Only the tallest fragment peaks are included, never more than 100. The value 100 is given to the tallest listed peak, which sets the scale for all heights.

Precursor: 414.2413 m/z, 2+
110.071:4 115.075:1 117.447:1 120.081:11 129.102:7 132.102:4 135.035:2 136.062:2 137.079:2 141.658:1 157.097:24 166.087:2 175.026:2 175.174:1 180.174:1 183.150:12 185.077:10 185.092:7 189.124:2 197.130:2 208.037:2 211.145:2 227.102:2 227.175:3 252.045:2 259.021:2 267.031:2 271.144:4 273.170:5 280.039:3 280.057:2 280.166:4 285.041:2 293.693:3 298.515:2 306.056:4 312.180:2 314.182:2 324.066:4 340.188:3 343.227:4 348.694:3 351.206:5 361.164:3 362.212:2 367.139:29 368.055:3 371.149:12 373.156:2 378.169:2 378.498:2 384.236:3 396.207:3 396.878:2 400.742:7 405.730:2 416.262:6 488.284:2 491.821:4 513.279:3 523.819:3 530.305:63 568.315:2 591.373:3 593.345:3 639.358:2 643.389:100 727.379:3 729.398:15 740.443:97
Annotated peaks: y1+ 132.10 | a2+ 157.10 | int PL-CO 183.15 | b2+ 185.09 | y2+ 189.12 | int PL 211.15 | b3-H2O+ 280.17 | b7++ 348.69 | y7-NH3++ 362.21 | int LNR 384.24 | precursor-NH3++ 405.73 | y4+ 416.26 | y5-NH3+ 513.28 | y5+ 530.31 | b5+ 568.32 | b6+ 639.36 | y6+ 643.39 | y7+ 740.44
Sequence: SPLNRAGL
Confidence: confident
Alternative assignments: none close
Mods: none
Theoretical neutral mass: 826.4661 Da
Matched intensity: 62%
Backbone bonds with an ion: 7 of 7
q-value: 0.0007
Protein: Ribosomal RNA small subunit methyltransferase NEP1 (EMG1, Q92979)
Residues: 98-105
Protein's organism: Homo sapiens
Measured neutral mass: 826.468 Da

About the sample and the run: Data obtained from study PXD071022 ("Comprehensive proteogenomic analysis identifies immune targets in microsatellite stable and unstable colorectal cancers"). Species sampled: Homo sapiens. The sample: material: primary tumor tissue (colon); clinical group: colorectal adenocarcinoma; extract: HLA class I peptides (W6/32 immunoprecipitation). No protease step here; the peptides were measured undigested. Recorded on Orbitrap Ascend.